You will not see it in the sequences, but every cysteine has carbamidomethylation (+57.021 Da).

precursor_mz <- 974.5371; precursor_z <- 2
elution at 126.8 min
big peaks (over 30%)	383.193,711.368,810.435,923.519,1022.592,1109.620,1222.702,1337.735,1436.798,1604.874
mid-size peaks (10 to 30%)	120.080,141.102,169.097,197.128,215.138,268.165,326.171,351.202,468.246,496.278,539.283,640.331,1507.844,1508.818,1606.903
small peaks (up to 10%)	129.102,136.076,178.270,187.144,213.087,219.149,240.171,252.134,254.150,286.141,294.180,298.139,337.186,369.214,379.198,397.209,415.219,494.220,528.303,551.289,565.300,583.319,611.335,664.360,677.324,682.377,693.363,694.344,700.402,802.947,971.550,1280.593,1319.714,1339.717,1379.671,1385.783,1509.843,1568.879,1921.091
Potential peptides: {"LTEPAVDLSVIVATASSFK": "99%"}
PTMs: none | Mass error: +1.6 ppm | Explained intensity: 81% | Measured neutral mass: 1947.060 Da | Residues whose order the peaks leave open: L1-T2, F18-K19
Labelled peaks: 1337.74: y13; 1109.62: y11; 923.52: y9; 383.19: int. PAVD; 1022.59: y10; 1222.70: y12; 711.37: y7; 810.44: y8; 1604.87: y16; 1436.80: y14; 169.10: int. PA; 640.33: y6; 268.17: int. PAV; 197.13: b2-18; 496.28: int. PAVDL; 120.08: imm(F); 539.28: y5; 326.17: b3-18; 141.10: int. PA-28; 215.14: b2; 1507.84: y15; 468.25: y4; 397.21: int. EPAV; 415.22: int. VDLS; 802.95: y16^2+; 187.14: a2; 1319.71: y13-18; 286.14: int. AVD; 129.10: y1-18; 294.18: y2; 611.34: b6; 694.34: y7-17; 298.14: int. EPA; 693.36: y7-18

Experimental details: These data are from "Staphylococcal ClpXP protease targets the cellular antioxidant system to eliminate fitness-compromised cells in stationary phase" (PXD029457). Organism of origin: Staphylococcus aureus. Protease for the digest: trypsin. Mass spectrometer used: Orbitrap Fusion Lumos.